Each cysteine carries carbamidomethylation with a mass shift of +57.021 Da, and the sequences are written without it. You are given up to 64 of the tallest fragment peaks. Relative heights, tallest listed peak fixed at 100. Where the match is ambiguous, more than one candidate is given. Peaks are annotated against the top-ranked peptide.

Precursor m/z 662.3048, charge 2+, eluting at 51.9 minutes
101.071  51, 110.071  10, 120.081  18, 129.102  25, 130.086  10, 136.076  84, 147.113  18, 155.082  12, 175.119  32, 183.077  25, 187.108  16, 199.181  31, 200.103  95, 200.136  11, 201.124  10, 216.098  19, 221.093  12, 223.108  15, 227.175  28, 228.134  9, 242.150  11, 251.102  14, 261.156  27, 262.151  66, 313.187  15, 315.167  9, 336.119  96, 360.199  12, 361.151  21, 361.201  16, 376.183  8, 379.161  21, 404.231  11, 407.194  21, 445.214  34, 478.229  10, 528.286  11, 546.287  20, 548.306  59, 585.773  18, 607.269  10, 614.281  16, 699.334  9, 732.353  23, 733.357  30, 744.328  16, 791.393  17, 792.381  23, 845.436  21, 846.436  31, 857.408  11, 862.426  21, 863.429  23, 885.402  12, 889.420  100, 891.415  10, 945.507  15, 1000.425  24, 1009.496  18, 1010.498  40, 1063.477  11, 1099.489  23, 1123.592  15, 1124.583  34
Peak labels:
101.071	Imm-Q
136.076	Imm-Y
175.119	y1
221.093	b2
336.119	b3
445.214	y7 2+
889.420	y7
Top hit: YGDVPCLDQTR
How sure: firm, 99%
Formula: C55H86N16O20S
Calculated mass: 1322.5925 Da
Precursor mass error: +1.9 ppm
Explained intensity: 26%
Cleavages seen: 4 of 10
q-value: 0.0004
Residues the ladder does not order: Y1-G2, P5-T10

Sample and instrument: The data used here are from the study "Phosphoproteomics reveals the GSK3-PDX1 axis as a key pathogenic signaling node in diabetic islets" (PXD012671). Organisms in this study: Homo sapiens and Mus musculus. Digestion protease: trypsin. Setup: Q Exactive, HCD.